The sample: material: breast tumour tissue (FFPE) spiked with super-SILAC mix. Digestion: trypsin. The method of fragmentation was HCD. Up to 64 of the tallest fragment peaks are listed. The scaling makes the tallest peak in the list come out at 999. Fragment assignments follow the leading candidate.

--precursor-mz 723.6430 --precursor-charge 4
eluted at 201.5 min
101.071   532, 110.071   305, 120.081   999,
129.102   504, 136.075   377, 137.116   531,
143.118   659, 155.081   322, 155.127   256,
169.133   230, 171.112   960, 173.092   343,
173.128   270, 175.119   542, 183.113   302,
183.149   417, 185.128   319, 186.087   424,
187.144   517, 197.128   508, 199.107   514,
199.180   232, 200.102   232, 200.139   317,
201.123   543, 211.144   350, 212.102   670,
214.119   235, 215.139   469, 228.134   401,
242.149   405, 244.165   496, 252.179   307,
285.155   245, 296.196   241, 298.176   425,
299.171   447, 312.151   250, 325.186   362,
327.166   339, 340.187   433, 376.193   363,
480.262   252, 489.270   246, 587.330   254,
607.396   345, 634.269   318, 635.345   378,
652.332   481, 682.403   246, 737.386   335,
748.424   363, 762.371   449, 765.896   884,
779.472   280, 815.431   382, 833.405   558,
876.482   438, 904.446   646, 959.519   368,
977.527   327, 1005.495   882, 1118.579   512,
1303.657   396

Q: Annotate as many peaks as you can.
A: {"175.12": "y1+", "376.19": "y4+", "762.37": "y7+", "833.41": "y8+", "904.45": "y9+", "1005.50": "y10+", "1118.58": "y11+", "1303.66": "y13+", "652.33": "y13++", "737.39": "y15++", "765.90": "y16++", "815.43": "y17++", "199.11": "b2+", "635.35": "b6+", "748.42": "b7+", "876.48": "b8+", "977.53": "b9+", "959.52": "b9-H2O+", "171.11": "a2+", "214.12": "internal VGG", "228.13": "internal AVG", "285.16": "internal AVGG", "299.17": "internal IGQ", "340.19": "internal PEL", "101.07": "Imm-Q"}

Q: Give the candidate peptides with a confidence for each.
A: TPPPELLQTLTAVGGIGQLTAAKEESGGR, probability 98%